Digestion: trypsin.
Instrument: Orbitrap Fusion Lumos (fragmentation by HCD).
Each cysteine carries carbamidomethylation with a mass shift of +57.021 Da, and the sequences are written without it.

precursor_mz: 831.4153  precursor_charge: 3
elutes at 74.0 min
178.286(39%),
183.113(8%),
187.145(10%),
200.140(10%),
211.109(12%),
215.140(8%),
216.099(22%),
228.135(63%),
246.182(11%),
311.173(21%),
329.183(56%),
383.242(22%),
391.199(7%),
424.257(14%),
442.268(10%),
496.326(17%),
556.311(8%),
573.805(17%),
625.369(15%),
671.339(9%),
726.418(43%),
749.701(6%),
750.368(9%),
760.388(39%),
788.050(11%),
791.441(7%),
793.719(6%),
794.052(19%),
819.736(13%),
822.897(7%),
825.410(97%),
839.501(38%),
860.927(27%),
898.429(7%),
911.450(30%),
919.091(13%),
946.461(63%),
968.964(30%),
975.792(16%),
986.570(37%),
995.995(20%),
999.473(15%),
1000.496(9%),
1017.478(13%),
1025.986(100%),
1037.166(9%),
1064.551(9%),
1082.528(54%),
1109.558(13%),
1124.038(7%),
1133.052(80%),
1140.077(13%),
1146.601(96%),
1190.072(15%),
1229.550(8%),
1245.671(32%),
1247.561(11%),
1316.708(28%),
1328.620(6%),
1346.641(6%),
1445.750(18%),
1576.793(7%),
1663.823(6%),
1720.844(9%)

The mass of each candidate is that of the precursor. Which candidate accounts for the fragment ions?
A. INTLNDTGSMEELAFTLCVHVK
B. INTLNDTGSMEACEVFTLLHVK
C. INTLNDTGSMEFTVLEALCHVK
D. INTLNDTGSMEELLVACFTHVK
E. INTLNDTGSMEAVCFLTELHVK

Option E. How many b and y ions does each candidate match? 20 for A, 23 for B, 20 for C, 20 for D and 30 for E.

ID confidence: 0.99
Assigned peaks:
1025.986	y18(2+)
825.410	prec-18(3+)
1146.601	y9
1133.052	y20(2+)
228.135	b2
329.183	b3
1082.528	y19(2+)
726.418	y6
839.501	y7
986.570	y8
1245.671	y10
911.450	y16(2+)
968.964	y17(2+)
1316.708	y11
860.927	y15(2+)
216.099	int NT
383.242	y3
311.173	b3-18
1445.750	y12
573.805	y9(2+)
496.326	y4
1190.072	y21(2+)
625.369	y5
424.257	b4-18
1017.478	y18-17(2+)
211.109	b2-17
1247.561	b12
246.182	y2
187.145	int TL-28
442.268	b4
200.140	a2
1720.844	y15
671.339	b6
1229.550	b12-18
556.311	b5
215.140	int TL
1124.038	b20(2+)
898.429	b9-18
1576.793	y13
1328.620	b13-18
793.719	y21(3+)
1663.823	y14
1346.641	b13